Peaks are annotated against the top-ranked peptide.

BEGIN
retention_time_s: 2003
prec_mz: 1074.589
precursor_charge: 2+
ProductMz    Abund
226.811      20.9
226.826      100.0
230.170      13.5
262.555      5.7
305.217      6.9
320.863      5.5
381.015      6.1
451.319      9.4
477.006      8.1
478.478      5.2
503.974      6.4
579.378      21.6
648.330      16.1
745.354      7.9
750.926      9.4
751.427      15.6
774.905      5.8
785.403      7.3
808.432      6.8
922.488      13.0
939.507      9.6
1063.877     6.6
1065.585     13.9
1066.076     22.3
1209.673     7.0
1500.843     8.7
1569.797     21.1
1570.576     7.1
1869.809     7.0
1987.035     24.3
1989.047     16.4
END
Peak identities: whole tag = 305.217, y_1 = 451.319, y_2 = 579.378, b_3 = 648.330, y_8^2+ = 750.926, y_4 = 751.427, b_9^2+ = 785.403, y_9^2+ = 808.432, y_6-NH3 = 922.488, y_6 = 939.507, precursor-H2O^2+ = 1065.585, precursor-NH3^2+ = 1066.076, b_5 = 1209.673, y_8 = 1500.843, b_9 = 1569.797
Proposed peptide: (+304.21)-NNDK(+304.21)ESTGDQK(+304.21)
Est. probability: 99%
Theoretical neutral mass: 2147.1640 Da
Bond coverage: 6 of 10
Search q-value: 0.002
Residues whose order the peaks leave open: N1-N2, K4-E5, S6-T7, G8-D9

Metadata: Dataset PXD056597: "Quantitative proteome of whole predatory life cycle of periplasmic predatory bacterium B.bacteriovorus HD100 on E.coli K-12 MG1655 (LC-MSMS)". The specimen is from Bdellovibrio bacteriovorus HD100. Sample details: strain: HD100 and K-12 MG1655; material: cell pellet; genotype: wild type; medium: Ca/HEPES buffer. Proteolytic enzyme: trypsin. Run on Orbitrap Fusion Lumos.